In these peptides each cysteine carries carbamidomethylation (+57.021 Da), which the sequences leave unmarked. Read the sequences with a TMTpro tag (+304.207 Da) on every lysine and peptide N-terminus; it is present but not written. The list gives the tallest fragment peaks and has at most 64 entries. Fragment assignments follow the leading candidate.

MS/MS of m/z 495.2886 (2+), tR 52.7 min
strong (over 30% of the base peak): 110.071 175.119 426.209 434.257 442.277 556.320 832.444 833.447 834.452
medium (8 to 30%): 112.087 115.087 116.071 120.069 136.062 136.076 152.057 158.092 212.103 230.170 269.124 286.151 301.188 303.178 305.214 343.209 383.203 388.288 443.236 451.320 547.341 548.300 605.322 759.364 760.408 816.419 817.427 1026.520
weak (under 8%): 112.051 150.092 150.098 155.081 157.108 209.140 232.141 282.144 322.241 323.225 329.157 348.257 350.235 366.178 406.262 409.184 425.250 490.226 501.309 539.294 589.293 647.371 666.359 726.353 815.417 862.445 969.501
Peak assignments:
112.087  Imm-R-NH3
157.108  y1-H2O
158.092  y1-NH3
175.119  y1
305.214  whole tag
425.250  y4-NH3
442.277  y4
539.294  y5-H2O
548.300  b3
605.322  b4
Proposed peptide: GADGPLR
How sure: moderate

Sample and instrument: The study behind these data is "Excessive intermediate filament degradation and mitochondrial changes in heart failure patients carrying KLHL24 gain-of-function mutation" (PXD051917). organism=Homo sapiens. Proteolytic enzyme: trypsin. Which instrument and fragmentation? Orbitrap Exploris 480 and HCD.